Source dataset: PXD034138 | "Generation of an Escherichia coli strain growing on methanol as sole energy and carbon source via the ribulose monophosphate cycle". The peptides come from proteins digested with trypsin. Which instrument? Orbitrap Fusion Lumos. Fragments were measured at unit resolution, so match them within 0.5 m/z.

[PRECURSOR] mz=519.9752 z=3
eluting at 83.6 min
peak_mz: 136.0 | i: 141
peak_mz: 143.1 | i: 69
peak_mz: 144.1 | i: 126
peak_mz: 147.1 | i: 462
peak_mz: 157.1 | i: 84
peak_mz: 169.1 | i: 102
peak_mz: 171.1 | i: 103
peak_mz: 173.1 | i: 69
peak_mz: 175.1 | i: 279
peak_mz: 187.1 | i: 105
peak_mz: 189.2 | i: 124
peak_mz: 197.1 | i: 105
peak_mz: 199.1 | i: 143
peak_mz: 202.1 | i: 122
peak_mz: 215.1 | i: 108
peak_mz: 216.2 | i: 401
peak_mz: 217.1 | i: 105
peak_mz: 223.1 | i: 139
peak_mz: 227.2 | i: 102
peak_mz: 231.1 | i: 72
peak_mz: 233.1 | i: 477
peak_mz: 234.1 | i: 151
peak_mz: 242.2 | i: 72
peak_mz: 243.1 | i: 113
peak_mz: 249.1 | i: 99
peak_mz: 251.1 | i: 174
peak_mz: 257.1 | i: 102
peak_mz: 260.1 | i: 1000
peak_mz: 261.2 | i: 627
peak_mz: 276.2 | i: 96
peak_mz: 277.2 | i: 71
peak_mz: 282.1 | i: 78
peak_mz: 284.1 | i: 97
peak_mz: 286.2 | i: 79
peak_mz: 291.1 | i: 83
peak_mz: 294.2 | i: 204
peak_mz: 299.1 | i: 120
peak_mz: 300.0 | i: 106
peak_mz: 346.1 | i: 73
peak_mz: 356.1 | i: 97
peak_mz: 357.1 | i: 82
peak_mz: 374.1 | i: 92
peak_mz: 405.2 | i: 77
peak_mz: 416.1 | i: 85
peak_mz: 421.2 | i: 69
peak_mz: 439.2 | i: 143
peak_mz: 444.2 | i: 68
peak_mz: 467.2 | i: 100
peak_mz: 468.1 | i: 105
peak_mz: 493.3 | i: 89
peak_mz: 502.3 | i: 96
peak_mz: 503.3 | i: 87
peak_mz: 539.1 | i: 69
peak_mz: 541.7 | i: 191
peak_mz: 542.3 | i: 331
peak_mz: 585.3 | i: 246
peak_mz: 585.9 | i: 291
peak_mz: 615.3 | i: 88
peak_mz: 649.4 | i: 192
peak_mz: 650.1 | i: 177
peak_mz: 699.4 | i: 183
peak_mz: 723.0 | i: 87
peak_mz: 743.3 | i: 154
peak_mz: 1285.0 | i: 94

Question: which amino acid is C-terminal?
It is arginine (R).

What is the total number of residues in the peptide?
A total of 13 residues.

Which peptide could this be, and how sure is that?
{"LFKSPEEIAVLRR": 0.99}

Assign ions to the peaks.
y1-H2O+ at 157.1; y1+ at 175.1; a2+ at 233.1; b2-H2O+ or y6+++ at 243.1; y7+++ at 286.2; b7++ at 416.1; y3+ at 444.2; y8++ at 493.3; y9++ at 542.3; y10++ at 585.3; y11++ at 649.4; y12++ at 723.0

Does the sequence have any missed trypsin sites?
2 found, after K3 and R12.